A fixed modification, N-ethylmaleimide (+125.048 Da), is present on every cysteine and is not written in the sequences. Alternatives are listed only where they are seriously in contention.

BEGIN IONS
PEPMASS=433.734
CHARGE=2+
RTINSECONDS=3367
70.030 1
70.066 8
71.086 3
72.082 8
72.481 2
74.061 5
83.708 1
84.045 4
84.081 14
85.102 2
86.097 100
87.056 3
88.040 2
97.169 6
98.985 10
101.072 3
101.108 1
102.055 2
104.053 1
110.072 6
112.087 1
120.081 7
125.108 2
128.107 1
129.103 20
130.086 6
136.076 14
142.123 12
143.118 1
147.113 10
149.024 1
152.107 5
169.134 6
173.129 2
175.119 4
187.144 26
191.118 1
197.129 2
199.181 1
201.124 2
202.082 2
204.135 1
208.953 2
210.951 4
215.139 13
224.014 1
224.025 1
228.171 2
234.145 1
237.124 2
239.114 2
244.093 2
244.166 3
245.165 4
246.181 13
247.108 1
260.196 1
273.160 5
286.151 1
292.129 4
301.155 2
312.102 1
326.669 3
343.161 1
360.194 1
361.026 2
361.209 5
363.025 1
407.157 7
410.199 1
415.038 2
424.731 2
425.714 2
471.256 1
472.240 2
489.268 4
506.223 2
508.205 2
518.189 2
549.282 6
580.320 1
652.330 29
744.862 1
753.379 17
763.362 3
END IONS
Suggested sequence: LTYQDVK
Reliability: 0.99
Modifications: none
Chemical formula: C39H63N9O13
Share of listed intensity explained: 69%
Cleavages seen: 6 of 6
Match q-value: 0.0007
Organism: Drosophila melanogaster
Measured neutral mass: 865.453 Da
Fragment matches: Imm-V 72.082 | Imm-T 74.061 | Imm-Q-NH3 84.045 | Imm-K-NH3 84.081 | Imm-L/I 86.097 | Imm-D 88.040 | Imm-Q 101.072 | Imm-K 101.108 | y1-H2O 129.103 | y1-NH3 130.086 | Imm-Y 136.076 | y1 147.113 | a2 187.144 | b2-H2O 197.129 | b2 215.139 | y2-H2O 228.171 | int(QD) 244.093 | y2 246.181 | int(YQ) 292.129 | y5^2 326.669 | int(QDV) 343.161 | b3-H2O 360.194 | y3 361.209 | int(YQD) 407.157 | precursor-H2O^2 424.731 | y4-H2O 471.256 | y4-NH3 472.240 | y4 489.268 | int(YQDV) 506.223 | int(TYQD) 508.205 | y5 652.330 | y6 753.379

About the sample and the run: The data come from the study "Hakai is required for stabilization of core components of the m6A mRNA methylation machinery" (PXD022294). The sample was prepared from Drosophila melanogaster. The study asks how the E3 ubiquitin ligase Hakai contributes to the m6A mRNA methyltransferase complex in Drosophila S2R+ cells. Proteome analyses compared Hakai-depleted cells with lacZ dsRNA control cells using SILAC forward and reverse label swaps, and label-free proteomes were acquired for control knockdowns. The sample: strain: S2R+; material: cells; genotype: control knockdown (lacZ dsRNA). Proteolysis: trypsin. Acquisition details: instrument Q Exactive Plus, fragmentation HCD.